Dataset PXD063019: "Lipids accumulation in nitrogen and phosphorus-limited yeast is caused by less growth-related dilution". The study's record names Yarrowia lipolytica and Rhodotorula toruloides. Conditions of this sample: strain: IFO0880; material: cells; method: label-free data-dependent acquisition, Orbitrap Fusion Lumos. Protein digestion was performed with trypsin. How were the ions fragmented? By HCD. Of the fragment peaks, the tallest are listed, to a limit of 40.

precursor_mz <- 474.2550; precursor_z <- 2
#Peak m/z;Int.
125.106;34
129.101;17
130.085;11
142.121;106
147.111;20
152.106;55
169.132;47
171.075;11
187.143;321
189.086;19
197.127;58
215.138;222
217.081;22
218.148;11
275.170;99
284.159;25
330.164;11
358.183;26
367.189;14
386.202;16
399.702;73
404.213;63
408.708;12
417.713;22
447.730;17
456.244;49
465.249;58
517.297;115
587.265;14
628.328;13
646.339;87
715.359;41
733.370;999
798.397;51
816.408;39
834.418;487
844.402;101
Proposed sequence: LTSELEGAK
Estimated confidence: high
Not ruled out: none close
Elemental formula: C40H70N10O16
Share of listed intensity explained: 84%
Backbone bonds with an ion: 8 of 8
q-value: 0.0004
Neutral mass: 946.495 Da
Marked peaks:
129.10: y1-H2O
130.09: y1-NH3
147.11: y1
171.08: int TS-H2O
187.14: a2
189.09: int TS
197.13: b2-H2O
215.14: b2
217.08: int SE
218.15: y2
275.17: y3
284.16: b3-H2O
330.16: int SEL
358.18: y7-H2O++
367.19: y7++
386.20: y4-H2O
404.21: y4
408.71: y8-H2O++
417.71: y8++
465.25: p-H2O++
517.30: y5
628.33: y6-H2O
646.34: y6
715.36: y7-H2O
733.37: y7
816.41: y8-H2O
834.42: y8